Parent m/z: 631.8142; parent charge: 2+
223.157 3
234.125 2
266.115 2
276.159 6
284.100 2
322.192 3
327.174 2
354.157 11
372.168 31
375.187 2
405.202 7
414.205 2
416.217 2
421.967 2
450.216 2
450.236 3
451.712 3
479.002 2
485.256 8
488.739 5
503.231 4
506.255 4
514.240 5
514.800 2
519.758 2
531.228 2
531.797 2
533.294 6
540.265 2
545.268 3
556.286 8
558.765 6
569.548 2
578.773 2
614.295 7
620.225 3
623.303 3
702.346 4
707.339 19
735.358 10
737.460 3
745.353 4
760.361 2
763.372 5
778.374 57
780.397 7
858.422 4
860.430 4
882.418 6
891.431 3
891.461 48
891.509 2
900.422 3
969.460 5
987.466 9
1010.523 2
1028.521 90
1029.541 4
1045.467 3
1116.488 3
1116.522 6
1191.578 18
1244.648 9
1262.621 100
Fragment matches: y2 276.159, y3 405.202, y4 533.294, y5 707.339, y6 778.374, y7 891.461, y8 1028.521, y9 1191.578, b3 372.168, b4 485.256, b5 556.286, b7 858.422, b8 987.466, b9 1116.522, b9²⁺ 558.765, y6-H2O 760.361, y8-H2O 1010.523, y8-NH3²⁺ 506.255, b3-H2O 354.157, b8-H2O 969.460, parent-NH3²⁺ 623.303, parent 1262.621, internal AC[Propionamide]KE 503.231
Call: AYHLAC[Propionamide]KEEK
Chance of being right: 0.99
Close rivals: none found
PTMs: propionamide on C6
Molecular formula: C55H87N15O17S
Calculated monoisotopic mass: 1261.6125 Da
From protein: Protein kinase C and casein kinase substrate in neurons protein 1 (PACSIN1, Q9BY11)
Protein positions: 159-168
Observed mass: 1261.614 Da

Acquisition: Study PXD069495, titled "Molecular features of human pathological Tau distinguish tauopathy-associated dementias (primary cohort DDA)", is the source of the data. The biological source of the sample is Homo sapiens. The sample: material: cerebral cortex; clinical group: chronic traumatic encephalopathy; extract: sarkosyl-insoluble fraction. Protein cleavage by trypsin. The data come from timsTOF Pro.